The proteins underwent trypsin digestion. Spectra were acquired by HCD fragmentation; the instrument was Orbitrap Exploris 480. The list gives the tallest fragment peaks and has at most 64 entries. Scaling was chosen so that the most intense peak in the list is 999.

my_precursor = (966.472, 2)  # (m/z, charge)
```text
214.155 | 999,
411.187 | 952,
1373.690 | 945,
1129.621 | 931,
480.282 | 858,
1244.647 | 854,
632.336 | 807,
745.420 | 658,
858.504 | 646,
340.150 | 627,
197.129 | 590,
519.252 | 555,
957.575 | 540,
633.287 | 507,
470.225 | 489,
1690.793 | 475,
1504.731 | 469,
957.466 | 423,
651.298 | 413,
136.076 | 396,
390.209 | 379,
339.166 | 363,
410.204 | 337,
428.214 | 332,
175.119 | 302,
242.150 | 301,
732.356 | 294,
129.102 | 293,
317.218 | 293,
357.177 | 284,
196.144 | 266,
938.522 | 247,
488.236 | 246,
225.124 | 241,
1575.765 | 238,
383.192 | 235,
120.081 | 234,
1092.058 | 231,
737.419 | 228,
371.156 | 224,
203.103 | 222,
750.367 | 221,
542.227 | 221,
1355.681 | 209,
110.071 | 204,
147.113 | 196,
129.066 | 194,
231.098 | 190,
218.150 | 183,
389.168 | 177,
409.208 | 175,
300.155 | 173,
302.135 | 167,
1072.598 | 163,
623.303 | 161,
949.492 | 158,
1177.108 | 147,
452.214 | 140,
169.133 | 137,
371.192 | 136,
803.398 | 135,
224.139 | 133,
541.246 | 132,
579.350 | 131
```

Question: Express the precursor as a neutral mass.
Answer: It is 1930.929 Da, since (m/z − 1.00728) × 2 gives that value.

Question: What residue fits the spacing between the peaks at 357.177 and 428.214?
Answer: For a gap of 71.037, the match is alanine (A), with residue mass 71.037.

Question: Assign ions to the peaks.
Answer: y1 (175.119), a2 (214.155), b2-18 (224.139), b2-17 (225.124), b2 (242.150), IDA internal (300.155), b3-18 (339.166), b3-17 (340.150), b3 (357.177), y3 (390.209), b4-18 (410.204), b4-17 (411.187), b4 (428.214), y4 (519.252), b5-18 (541.246), b5-17 (542.227), y5 (632.336), y6 (745.420), y7 (858.504), precursor-18^2 (957.466), y8 (957.575), y9 (1072.598), y10 (1129.621), y11 (1244.647), y12-18 (1355.681), y12 (1373.690), y13 (1504.731), y14 (1575.765), y15 (1690.793)

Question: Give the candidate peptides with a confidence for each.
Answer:
#1 QIDAMEDGDVLLLENTR (prob. 0.99)

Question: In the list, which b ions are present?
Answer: b2, b3 and b4.